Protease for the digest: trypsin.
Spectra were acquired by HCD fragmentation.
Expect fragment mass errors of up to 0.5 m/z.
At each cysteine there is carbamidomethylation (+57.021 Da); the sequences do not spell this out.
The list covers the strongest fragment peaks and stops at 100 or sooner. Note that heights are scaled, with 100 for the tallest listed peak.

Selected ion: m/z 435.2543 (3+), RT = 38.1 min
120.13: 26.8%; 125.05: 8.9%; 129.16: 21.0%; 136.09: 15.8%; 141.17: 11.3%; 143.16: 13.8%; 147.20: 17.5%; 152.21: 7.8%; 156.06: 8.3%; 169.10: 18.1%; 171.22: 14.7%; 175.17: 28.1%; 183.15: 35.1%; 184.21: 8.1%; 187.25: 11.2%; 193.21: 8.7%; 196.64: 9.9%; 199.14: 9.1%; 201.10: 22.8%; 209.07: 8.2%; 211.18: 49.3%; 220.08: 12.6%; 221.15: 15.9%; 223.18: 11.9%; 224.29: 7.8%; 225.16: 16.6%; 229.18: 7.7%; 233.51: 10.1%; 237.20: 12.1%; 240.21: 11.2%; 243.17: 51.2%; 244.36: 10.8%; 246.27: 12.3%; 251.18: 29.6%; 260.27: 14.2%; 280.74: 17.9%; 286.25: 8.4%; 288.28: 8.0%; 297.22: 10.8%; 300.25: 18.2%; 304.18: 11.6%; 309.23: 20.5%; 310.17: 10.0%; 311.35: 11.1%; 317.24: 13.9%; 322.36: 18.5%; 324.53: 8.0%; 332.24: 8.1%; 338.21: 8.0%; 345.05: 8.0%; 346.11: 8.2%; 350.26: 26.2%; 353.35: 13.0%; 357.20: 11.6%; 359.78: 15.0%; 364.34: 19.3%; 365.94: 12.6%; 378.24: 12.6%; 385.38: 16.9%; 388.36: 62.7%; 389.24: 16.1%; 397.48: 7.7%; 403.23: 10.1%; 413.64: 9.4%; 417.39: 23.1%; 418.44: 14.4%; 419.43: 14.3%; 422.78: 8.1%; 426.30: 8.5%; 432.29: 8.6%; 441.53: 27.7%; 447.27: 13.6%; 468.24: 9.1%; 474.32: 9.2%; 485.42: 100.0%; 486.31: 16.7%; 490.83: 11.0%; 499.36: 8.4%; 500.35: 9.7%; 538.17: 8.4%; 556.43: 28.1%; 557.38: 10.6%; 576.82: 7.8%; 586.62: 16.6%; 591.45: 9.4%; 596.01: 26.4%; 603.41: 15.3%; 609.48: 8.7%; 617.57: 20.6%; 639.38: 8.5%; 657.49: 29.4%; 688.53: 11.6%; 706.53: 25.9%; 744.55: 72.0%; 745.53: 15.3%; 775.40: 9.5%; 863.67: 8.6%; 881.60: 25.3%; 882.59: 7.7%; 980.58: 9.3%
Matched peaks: y(1) (175.17); a(2) (183.15); b(2)-18 (193.21); b(2) (211.18); y(2)-17 (229.18); y(5)^2+ (243.17); y(2) (246.27); b(5)^2+ (280.74); y(3)-17 (300.25); y(3) (317.24); y(4) (388.36); y(4) isotope (389.24); y(9)^2+ (441.53); y(5) (485.42); y(5) isotope (486.31); y(10)^2+ (490.83); y(6) (556.43); y(6) isotope (557.38); y(12)^2+ (596.01); y(7) (657.49); y(8) (744.55); y(8) isotope (745.53); y(9) (881.60); y(9) isotope (882.59); y(10) (980.58)
Ranked matches: {"LPLVHSTAPAAAR": 0.99}
Modified residues: none; Molecular formula: C58H98N18O16; Error: +0.2 ppm; Source protein: Extracellular solute-binding protein, family 5 (DR_1955, Q9RT14); Residues: 484-496; Precursor neutral mass: 1302.741 Da